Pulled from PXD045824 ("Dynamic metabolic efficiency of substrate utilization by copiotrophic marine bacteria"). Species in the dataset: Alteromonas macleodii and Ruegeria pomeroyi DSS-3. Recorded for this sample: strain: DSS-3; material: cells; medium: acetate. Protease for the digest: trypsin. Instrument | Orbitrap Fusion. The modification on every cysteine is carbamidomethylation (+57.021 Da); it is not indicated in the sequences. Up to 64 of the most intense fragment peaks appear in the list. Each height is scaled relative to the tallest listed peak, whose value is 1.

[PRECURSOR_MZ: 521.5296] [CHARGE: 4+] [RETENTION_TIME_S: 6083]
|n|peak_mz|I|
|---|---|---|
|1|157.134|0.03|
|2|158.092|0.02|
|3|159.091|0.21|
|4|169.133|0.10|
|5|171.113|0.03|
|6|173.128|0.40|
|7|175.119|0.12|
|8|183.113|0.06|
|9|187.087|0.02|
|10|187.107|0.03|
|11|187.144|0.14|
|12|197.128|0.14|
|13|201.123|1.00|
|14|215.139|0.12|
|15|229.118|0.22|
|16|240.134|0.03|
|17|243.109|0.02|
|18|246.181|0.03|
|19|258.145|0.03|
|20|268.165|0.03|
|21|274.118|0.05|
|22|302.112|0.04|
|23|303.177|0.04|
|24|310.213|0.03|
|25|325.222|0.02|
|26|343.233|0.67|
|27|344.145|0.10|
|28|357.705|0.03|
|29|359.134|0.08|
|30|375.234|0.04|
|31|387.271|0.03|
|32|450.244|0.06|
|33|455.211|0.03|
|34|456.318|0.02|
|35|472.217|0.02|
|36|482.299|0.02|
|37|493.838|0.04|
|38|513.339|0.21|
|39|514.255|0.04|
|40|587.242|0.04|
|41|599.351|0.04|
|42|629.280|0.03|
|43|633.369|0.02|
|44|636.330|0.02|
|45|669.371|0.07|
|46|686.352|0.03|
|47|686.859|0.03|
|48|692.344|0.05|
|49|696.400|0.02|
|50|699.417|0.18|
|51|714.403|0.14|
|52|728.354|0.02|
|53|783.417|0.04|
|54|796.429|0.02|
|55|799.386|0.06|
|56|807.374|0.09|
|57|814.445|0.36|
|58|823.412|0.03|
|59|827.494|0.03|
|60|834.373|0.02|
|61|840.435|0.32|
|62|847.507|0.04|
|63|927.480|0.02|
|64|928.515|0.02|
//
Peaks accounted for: 158.092 y1-NH3, 175.119 y1, 514.255 y4, 629.280 y5, 669.371 b13-H2O++, 686.352 y12++, 686.859 y12++ M+1, 728.354 y6, 799.386 y7, 927.480 y8
What it could be:
1. VNQIGSLTETLKAVDMAHR (confidence 90%)
Molecular formula: C88H151N27O29S
Share of listed intensity explained: 7%
Backbone bonds with an ion: 7 of 18
Source protein: Enolase (eno, Q5LQL4)
Organism: Ruegeria pomeroyi
Observed mass: 2082.089 Da
Order taken from the database: V1-L7, T8-L11, M16-H18
Further peaks fit a co-eluting peptide: DLDWGIPVK (2+, m/z 521.78): 229.118 b2, 246.181 y2, 343.233 y3, 344.145 b3, 456.318 y4, 513.339 y5, 587.242 b5, 699.417 y6, 814.445 y7